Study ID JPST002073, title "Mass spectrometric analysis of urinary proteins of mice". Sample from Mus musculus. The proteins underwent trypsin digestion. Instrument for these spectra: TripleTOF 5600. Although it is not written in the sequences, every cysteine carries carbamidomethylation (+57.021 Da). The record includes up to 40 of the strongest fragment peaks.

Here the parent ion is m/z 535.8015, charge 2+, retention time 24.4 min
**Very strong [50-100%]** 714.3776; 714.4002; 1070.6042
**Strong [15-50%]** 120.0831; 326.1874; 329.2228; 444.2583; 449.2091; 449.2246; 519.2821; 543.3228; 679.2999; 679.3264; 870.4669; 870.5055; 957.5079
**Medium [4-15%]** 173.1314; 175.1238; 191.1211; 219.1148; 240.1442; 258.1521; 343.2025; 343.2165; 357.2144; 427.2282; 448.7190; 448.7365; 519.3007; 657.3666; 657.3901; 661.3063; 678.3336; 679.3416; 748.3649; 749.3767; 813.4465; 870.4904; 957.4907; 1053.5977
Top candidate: ISGVGNVTPAR (confidence 0.99)
Mods: none; Elemental formula: C45H79N15O15; Calculated mass: 1069.5880 Da; Share of listed intensity explained: 32%; Bonds covered: 8 of 10; Source protein: Chymopasin (Ctrl, Q9ER05); Protein positions: 163-173
Peaks accounted for:
343.2025: y3 +PAR
444.2583: y4 +T
543.3228: y5 +V
657.3666: y6 +N
714.4002: y7 +G
813.4465: y8 +V
870.4904: y9 +G
957.5079: y10 +S
357.2144: b4
326.1874: y3-NH3
427.2282: y4-NH3
173.1314: a2